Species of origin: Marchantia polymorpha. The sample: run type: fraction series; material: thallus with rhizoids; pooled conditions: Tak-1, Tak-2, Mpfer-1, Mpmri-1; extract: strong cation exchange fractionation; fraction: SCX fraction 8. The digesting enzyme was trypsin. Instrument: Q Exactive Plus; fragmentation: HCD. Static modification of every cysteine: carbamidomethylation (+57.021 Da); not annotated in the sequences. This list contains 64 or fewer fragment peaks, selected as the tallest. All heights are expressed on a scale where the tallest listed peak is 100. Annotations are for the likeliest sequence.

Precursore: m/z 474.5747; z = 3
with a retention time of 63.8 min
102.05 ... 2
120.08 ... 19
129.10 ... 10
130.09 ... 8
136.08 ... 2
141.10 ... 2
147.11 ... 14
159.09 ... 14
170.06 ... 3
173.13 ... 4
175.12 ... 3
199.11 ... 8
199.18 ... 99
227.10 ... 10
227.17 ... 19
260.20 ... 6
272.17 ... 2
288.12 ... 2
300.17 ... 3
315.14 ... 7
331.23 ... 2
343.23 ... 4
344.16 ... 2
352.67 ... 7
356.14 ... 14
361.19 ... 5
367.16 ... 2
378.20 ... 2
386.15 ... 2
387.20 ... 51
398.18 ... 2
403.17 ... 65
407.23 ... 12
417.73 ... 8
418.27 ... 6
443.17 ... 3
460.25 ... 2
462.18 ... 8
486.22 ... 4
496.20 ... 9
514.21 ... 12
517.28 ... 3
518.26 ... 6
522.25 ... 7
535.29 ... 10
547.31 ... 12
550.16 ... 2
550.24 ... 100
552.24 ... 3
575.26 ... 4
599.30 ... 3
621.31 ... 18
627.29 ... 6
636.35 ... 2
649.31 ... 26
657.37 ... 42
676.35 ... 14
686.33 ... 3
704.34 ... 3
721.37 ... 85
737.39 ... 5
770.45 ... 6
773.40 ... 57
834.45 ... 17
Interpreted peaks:
| m/z | ion |
|---|---|
| 147.11 | y1 +K |
| 260.20 | y2 +I |
| 331.23 | y3 +A |
| 547.31 | y5 +ES |
| 676.35 | y6 +E |
| 773.40 | y7 +P |
| 387.20 | y7(2+) |
| 403.17 | b3 +RMD |
| 550.24 | b4 +F |
| 649.31 | b5 +V |
| 129.10 | y1-H2O |
| 130.09 | y1-NH3 |
| 378.20 | y7-H2O(2+) |
| 386.15 | b3-NH3 |
| 522.25 | a4 |
| 621.31 | a5 |
| 199.11 | int PE-CO |
| 227.10 | int PE |
| 288.12 | int ESA |
| 356.14 | int PEE |
| 443.17 | int PEES |
| 514.21 | int PEESA |
| 627.29 | int PEESAI |
| 102.05 | Imm-E |
| 120.08 | Imm-F |
Proposed sequence: RMDFVPEESAIK (99%)
PTMs: none | Chemical formula: C62H100N16O20S | Monoisotopic mass: 1420.7021 Da | Error: +0.2 ppm | Matched intensity: 53% | Protein: 40S ribosomal protein S17 (AXG93_700s1060, A0A176WPF4) | Position in protein: 81-92 | Species: Marchantia polymorpha | Neutral mass: 1420.702 Da | Order taken from the database: R1-D3, E8-S9
Likely interfering peptide: IIWQM(+15.99)IK, 2+, precursor 474.27. Ions: b2 227.17, y3 407.23, y4 535.29, y5 721.37, y6 834.45